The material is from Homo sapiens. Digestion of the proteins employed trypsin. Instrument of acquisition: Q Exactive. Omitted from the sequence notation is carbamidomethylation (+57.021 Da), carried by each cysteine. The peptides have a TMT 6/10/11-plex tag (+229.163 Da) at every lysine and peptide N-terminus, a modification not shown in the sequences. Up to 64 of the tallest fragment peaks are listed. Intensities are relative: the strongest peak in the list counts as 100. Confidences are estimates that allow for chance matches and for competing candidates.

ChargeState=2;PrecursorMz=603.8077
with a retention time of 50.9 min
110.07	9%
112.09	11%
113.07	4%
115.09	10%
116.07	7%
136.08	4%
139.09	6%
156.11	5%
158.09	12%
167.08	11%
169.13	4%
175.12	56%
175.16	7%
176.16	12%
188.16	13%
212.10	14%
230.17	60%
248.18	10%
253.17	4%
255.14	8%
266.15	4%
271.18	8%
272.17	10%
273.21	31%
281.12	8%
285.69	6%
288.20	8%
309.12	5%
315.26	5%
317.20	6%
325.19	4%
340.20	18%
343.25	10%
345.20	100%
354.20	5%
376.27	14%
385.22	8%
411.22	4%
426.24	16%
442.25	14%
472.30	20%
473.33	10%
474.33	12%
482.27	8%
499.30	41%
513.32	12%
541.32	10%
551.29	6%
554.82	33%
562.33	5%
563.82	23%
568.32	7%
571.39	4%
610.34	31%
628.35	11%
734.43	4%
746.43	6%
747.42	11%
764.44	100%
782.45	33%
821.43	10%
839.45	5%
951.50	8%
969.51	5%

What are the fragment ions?
175.12 is y_1 +R | 288.20 is y_2 +L | 499.30 is y_4 +PN | 345.20 is b_1 +D | 442.25 is b_2 +P | 541.32 is b_3 +V | 158.09 is y_1-NH3 | 271.18 is y_2-NH3 | 385.22 is y_3-NH3 | 482.27 is y_4-NH3 | 568.32 is y_5-H3PO4 | 764.44 is y_7-H3PO4 | 610.34 is b_4-H3PO4 | 821.43 is b_6-H3PO4 | 317.20 is a_1 | 513.32 is a_3 | 554.82 is parent-H3PO4++ | 212.10 is int PN | 325.19 is int PNL | 112.09 is Imm-R-NH3 | 230.17 is tag ion

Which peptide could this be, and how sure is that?
DPVS[Phospho]PNLR, probability 99%

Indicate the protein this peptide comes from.
Isoform 2 of Polycomb protein EED (EED, O75530-2), residues 337 to 344.

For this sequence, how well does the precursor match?
Calculated m/z 603.8077 implies an error of 0.0 ppm.

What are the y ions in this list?
y1, y2 and y4.

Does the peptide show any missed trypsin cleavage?
Zero missed sites.